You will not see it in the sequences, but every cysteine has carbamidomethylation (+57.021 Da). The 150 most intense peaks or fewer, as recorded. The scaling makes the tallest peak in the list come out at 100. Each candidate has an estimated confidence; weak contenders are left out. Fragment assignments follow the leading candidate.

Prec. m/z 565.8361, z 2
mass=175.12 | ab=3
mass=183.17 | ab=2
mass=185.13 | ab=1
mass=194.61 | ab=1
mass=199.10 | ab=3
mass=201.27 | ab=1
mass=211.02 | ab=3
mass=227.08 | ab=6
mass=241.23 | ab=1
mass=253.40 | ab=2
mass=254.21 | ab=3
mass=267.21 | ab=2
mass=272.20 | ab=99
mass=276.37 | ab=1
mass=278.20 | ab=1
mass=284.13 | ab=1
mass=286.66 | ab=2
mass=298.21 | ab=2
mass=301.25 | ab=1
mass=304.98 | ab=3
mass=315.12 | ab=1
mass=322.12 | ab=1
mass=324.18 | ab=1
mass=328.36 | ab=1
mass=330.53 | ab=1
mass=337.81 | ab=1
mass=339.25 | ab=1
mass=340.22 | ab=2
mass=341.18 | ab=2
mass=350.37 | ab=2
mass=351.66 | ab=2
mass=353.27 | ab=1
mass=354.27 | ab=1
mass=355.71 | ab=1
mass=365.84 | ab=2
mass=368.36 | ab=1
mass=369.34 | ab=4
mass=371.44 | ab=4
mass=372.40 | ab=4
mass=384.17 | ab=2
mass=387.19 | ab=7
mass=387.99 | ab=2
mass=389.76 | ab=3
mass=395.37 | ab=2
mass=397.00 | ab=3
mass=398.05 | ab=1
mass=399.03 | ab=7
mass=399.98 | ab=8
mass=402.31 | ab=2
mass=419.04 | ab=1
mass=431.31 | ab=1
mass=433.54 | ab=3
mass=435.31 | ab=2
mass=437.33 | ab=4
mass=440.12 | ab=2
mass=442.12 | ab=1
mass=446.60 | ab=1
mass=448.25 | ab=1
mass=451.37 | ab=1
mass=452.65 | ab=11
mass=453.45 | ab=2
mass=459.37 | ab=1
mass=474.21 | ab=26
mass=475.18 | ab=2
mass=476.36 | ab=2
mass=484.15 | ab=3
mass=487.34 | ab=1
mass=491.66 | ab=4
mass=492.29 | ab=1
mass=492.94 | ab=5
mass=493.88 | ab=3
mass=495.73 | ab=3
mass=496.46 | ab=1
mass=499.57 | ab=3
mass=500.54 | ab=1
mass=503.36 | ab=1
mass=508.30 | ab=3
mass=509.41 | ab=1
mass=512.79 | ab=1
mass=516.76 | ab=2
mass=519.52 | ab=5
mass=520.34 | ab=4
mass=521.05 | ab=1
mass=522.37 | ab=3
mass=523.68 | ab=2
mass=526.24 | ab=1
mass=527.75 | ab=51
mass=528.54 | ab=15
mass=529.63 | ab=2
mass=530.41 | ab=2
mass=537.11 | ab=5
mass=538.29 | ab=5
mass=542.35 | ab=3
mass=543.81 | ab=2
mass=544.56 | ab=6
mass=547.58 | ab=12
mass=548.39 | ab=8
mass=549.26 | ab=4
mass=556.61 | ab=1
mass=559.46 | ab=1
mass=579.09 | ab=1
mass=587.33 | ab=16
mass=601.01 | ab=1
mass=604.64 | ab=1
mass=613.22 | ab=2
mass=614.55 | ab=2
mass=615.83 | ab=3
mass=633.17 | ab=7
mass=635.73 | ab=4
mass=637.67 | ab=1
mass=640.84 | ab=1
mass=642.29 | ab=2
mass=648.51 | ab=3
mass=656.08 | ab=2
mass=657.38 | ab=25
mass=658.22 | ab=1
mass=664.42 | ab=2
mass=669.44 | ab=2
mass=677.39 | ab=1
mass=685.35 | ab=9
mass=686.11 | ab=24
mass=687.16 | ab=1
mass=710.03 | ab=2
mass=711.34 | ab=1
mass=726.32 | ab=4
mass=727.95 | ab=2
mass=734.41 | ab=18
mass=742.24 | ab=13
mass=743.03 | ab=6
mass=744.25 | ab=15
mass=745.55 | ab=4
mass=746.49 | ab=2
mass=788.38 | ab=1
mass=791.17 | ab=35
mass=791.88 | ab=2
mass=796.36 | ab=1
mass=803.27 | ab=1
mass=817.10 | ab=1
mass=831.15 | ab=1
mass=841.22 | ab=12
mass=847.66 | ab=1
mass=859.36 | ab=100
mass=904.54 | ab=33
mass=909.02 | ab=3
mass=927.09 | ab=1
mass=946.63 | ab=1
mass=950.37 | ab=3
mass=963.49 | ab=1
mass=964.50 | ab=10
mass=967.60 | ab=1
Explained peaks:
175.12: y1
272.20: y2
387.19: y3
474.21: y4
587.33: y5
734.41: y6
904.54: y8
452.65: y8^2+
227.08: b2
340.22: b3
657.38: b6
859.36: b8
199.10: a2
475.18: y4 13C
658.22: b6 13C
Top candidate: ILLGFISDPR
Estimated confidence: 99%
Modifications: none | Chemical formula: C53H87N13O14 | Calculated mass: 1129.6495 Da | Share of listed intensity explained: 43% | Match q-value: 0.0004 | Precursor neutral mass: 1129.658 Da | Stretches of unproven order: none

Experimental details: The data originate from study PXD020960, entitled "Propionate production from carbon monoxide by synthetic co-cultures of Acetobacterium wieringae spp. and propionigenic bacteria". Species listed for the study: Acetobacterium wieringae and Anaerotignum neopropionicum DSM 3847. Recorded for this sample: strain: Acetobacterium wieringae strain JM + Anaerotignum neopropionicum DSM 3847; material: cell pellet; treatment: carbon monoxide with 20 mM acetate; medium: basal medium with 1 mM formate, 0.1 g/L yeast extract, 20 mM acetate, CO/N2/CO2 (50:30:20) headspace; time: day 15; extract: SDS lysate, in-gel trypsin digest; fraction: gel slice 2. The protease used was trypsin. Instrument: LTQ Orbitrap (fragmentation by CID). MS2 resolution: low (0.5 m/z tolerance).